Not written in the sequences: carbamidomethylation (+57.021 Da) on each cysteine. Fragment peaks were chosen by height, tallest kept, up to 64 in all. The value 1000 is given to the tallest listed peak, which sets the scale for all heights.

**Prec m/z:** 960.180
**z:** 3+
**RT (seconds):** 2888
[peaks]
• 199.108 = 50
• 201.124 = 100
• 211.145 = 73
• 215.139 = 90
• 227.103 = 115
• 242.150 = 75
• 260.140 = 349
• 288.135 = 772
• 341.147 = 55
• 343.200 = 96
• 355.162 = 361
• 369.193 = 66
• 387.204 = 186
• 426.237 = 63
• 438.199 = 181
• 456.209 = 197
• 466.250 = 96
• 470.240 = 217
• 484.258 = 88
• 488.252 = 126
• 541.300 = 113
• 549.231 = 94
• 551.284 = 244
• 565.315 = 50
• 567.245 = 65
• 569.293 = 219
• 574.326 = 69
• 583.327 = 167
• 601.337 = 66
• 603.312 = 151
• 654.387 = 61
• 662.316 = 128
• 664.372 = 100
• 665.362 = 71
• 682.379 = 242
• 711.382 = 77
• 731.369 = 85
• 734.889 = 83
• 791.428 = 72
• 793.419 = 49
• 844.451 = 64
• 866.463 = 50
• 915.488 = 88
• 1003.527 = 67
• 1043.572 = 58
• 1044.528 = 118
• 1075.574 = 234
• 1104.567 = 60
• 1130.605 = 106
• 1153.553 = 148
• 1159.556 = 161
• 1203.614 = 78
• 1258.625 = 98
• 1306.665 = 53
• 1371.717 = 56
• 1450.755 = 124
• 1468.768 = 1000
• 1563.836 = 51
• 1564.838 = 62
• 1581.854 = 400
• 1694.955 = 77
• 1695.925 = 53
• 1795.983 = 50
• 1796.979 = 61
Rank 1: TWVTLQPEQTILPLVDEALQH[Oxidation]TTTK, very low
What each peak is:
m/z 603.312: y5
m/z 731.369: y6
m/z 844.451: y7
m/z 915.488: y8
m/z 1044.528: y9
m/z 1159.556: y10
m/z 1258.625: y11
m/z 1371.717: y12
m/z 1468.768: y13
m/z 734.889: y13 2+
m/z 1581.854: y14
m/z 791.428: y14 2+
m/z 1795.983: y16
m/z 1075.574: y19 2+
m/z 288.135: b2
m/z 387.204: b3
m/z 488.252: b4
m/z 601.337: b5
m/z 1450.755: y13-H2O
m/z 1563.836: y14-H2O
m/z 1564.838: y14-NH3
m/z 1130.605: y20-H2O 2+
m/z 369.193: b3-H2O
m/z 470.240: b4-H2O
m/z 583.327: b5-H2O
m/z 711.382: b6-H2O
m/z 260.140: a2
m/z 199.108: PE-CO internal
m/z 201.124: VT internal
m/z 211.145: LP internal
m/z 215.139: TL internal
m/z 227.103: PE internal
m/z 242.150: LQ internal
m/z 343.200: TLQ internal
m/z 355.162: QPE internal
m/z 456.209: PEQT internal
m/z 569.293: PEQTI internal
m/z 682.379: PEQTIL internal
m/z 1796.979: y16 M+1

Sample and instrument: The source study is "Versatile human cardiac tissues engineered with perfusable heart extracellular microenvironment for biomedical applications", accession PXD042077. organism=Sus scrofa domesticus. Sample details: material: decellularized heart extracellular matrix hydrogel. Proteins were subjected to digestion with trypsin. Instrument: Q Exactive HF (fragmentation by HCD).